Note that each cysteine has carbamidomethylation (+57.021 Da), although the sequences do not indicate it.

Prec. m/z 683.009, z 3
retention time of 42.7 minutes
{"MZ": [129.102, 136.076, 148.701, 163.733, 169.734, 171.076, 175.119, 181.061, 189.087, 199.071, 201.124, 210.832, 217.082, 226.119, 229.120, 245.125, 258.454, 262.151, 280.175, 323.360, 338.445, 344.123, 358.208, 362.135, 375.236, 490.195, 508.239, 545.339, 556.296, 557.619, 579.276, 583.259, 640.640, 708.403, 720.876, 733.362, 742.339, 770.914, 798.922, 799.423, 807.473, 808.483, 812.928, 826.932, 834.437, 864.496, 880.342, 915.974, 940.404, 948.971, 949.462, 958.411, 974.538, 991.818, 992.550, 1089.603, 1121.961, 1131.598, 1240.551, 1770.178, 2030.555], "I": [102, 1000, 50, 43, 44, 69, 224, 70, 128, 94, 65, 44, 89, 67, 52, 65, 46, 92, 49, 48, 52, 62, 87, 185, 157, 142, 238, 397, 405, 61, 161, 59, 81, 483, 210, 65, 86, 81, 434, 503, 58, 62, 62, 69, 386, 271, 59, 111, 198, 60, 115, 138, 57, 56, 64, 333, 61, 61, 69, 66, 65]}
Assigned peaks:
  175.119 y(1)
  262.151 y(2)
  375.236 y(3)
  545.339 y(5)
  708.403 y(6)
  807.473 y(7)
  864.496 y(8)
  992.550 y(9)
  1089.603 y(10)
  720.876 y(13)^2+
  798.922 y(15)^2+
  834.437 y(16)^2+
  915.974 y(17)^2+
  217.082 b(2)
  958.411 b(9)
  1240.551 b(12)
  245.125 y(2)-17
  358.208 y(3)-17
  974.538 y(9)-18
  199.071 b(2)-18
  362.135 b(3)-18
  490.195 b(5)-18
  940.404 b(9)-18
  189.087 a(2)
  201.124 internal-VT
  226.119 internal-PQ
  136.076 Imm-Y
  799.423 y(15)^2+ isotope
Call: ESYAGVTLDPQGVYGIISR with a sodium ion in place of a proton (+21.982 Da); the site is not settled (prob. 0.90)

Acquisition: For digestion, trypsin was used. The mass spectrometer used for acquisition was Q Exactive.